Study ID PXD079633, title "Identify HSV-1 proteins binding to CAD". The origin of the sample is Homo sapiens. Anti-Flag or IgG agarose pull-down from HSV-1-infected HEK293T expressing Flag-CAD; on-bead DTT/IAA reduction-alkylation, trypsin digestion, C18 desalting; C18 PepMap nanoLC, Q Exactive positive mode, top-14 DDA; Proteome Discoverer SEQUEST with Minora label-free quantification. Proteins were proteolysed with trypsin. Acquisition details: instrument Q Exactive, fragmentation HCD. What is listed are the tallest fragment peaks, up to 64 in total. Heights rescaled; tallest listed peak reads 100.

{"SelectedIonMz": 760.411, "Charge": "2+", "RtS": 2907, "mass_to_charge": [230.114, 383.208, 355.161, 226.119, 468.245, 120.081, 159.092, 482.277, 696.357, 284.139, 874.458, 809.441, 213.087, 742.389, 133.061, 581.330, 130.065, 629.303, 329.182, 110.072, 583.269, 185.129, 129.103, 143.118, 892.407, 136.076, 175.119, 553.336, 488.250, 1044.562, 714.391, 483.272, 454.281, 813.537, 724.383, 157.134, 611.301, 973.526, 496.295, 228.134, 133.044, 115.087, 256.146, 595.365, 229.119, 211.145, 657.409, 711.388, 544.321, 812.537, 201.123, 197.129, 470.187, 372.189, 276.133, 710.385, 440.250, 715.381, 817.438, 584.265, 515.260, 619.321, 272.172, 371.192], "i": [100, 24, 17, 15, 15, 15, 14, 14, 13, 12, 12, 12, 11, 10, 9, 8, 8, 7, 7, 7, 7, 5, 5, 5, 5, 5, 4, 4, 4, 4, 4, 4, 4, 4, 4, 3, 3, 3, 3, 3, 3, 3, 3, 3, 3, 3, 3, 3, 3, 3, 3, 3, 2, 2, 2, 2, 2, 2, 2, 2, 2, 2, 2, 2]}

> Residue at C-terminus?
Asparagine, i.e. N.

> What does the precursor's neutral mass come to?
The calculation (m/z − 1.00728) × 2 returns 1518.807 Da.

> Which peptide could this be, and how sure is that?
LDPQELLPWVVPN (99%)

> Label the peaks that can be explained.
y1 +N 133.061
y2 +P 230.114
y3 +V 329.182
y6 +PWV 711.388
b2 +LD 229.119
b5 +PQE 583.269
b6 +L 696.357
b7 +L 809.441
y2-NH3 213.087
a2 201.123
internal PQE 355.161
internal QEL 371.192
internal PWV 383.208
internal PQEL 468.245
internal DPQE 470.187
internal PWVV 482.277
internal LPWV 496.295
internal PQELL 581.330
W immonium 159.092

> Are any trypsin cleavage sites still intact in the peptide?
No missed cleavages.